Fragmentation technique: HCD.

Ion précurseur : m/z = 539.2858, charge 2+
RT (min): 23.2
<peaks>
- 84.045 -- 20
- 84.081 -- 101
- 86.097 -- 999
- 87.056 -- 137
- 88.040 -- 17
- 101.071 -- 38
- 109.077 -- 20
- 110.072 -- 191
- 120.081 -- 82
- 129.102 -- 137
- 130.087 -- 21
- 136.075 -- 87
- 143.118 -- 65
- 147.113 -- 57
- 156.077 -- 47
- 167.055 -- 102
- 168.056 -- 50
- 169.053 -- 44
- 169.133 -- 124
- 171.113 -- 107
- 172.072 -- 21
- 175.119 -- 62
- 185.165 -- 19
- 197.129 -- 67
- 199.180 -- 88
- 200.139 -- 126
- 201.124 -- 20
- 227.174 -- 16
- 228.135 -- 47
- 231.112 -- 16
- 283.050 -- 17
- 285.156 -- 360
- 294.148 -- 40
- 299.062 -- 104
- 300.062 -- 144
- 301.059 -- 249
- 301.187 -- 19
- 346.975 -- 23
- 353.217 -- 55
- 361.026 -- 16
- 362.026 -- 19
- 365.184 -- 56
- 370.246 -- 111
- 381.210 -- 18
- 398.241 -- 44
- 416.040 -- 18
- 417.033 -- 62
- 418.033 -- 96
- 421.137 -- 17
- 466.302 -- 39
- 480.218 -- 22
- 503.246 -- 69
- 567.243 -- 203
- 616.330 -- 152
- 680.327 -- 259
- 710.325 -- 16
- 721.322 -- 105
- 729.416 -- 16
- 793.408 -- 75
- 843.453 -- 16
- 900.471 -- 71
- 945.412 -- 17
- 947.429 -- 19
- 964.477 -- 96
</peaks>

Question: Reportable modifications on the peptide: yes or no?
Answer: Modified: yes (oxidation on M9).

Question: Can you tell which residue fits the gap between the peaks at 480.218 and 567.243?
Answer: Here the gap is 87.025, a match for serine (S) with its residue mass of 87.032.

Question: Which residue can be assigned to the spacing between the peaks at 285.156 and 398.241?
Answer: Difference 113.085, in line with leucine or isoleucine (L/I) (residue mass 113.084).

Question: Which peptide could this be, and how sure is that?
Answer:
* IGNIISDAM[+15.9949]K - 99%

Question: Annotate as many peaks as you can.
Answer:
imm. L/I 86.10
b3 285.16
y6 680.33
y5 567.24
y6-CH4SO 616.33
imm. N 87.06
y1-H2O 129.10
NI-CO internal 200.14
a4 370.25
b2 171.11
imm. K-NH3 84.08
y9 964.48
II-CO internal 199.18
y7 793.41
y5-CH4SO 503.25
a2 143.12
y1 147.11
y3 365.18
NI internal 228.14
b4 398.24
y2 294.15
y4 480.22
GN internal 172.07
y1-NH3 130.09
IS internal 201.12
y3-CH4SO 301.19
b4-NH3 381.21
SDAM[+15.9949] internal 421.14
imm. D 88.04
y8-CH4SO 843.45
II internal 227.17
y7-CH4SO 729.42

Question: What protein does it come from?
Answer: 60 kDa heat shock protein, mitochondrial (HSPD1, P10809), residues 182 to 191.